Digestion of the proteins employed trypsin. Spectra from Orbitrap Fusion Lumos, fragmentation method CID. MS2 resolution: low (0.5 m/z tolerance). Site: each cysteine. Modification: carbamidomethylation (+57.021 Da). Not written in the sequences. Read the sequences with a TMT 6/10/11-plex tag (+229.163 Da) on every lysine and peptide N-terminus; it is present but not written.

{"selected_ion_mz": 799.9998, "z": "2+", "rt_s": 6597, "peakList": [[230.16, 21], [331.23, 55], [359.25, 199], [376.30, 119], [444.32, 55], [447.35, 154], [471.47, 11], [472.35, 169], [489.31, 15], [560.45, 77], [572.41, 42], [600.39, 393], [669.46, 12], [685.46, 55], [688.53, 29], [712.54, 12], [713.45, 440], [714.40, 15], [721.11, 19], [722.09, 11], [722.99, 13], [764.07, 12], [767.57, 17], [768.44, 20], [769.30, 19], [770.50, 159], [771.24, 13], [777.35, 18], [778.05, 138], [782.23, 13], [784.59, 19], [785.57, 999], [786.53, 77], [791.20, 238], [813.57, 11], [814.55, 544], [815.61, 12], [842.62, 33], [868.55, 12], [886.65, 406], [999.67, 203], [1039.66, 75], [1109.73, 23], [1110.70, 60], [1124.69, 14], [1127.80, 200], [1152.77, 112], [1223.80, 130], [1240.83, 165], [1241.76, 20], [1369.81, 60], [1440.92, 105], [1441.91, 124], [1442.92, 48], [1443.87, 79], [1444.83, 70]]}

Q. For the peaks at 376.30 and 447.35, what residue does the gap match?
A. The interval measures 71.05 and matches alanine (A), residue mass 71.04.

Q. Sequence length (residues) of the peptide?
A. Number of residues: 10.

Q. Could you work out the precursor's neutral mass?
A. 1597.985 Da; that is (m/z − 1.00728) times 2.

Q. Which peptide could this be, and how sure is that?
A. EIQLTPQIAK
Assignment confidence: 99%

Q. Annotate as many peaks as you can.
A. 376.30 [y1 +K]; 447.35 [y2 +A]; 560.45 [y3 +I]; 688.53 [y4 +Q]; 785.57 [y5 +P]; 886.65 [y6 +T]; 999.67 [y7 +L]; 1127.80 [y8 +Q]; 1240.83 [y9 +I]; 359.25 [b1 +E]; 472.35 [b2 +I]; 600.39 [b3 +Q]; 713.45 [b4 +L]; 814.55 [b5 +T]; 1039.66 [b7 +PQ]; 1152.77 [b8 +I]; 1223.80 [b9 +A]; 868.55 [y6-H2O]; 1109.73 [y8-H2O]; 1110.70 [y8-NH3]; 331.23 [a1]; 444.32 [a2]; 572.41 [a3]; 685.46 [a4]; 791.20 [precursor-H2O 2+]; 714.40 [b4 iso1]; 815.61 [b5 iso1]; 1241.76 [y9 iso1]

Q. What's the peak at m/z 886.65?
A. For m/z 886.65, the assignment is y6: the last 6 residues (TPQIAK), charge 1+.

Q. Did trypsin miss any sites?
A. There are none.